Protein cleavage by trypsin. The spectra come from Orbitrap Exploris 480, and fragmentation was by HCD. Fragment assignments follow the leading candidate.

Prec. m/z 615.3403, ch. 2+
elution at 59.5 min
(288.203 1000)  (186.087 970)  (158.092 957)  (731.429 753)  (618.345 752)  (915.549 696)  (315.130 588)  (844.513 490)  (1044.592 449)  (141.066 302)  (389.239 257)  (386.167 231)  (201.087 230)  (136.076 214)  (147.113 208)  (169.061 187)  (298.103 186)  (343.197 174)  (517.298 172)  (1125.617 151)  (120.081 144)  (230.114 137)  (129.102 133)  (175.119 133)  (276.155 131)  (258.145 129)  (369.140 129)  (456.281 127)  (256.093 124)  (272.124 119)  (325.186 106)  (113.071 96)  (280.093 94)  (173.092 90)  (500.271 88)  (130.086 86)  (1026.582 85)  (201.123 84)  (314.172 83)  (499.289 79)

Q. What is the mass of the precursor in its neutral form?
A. 1228.666 Da, the result of (m/z minus 1.00728) times 2.

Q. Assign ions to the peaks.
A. 147.11 y1; 276.16 y2; 389.24 y3; 517.30 y4; 618.35 y5; 731.43 y6; 844.51 y7; 915.55 y8; 1044.59 y9; 186.09 b2; 315.13 b3; 386.17 b4; 129.10 y1-H2O; 130.09 y1-NH3; 258.15 y2-H2O; 499.29 y4-H2O; 500.27 y4-NH3; 1026.58 y9-H2O; 169.06 b2-NH3; 298.10 b3-NH3; 369.14 b4-NH3; 158.09 a2; 173.09 internal AE-CO; 201.09 internal AE; 230.11 internal TQ; 272.12 internal AEA; 314.17 internal EAL; 325.19 internal LTQ-H2O; 343.20 internal LTQ; 456.28 internal LLTQ

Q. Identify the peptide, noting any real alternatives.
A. NAEALLTQIEK (0.99)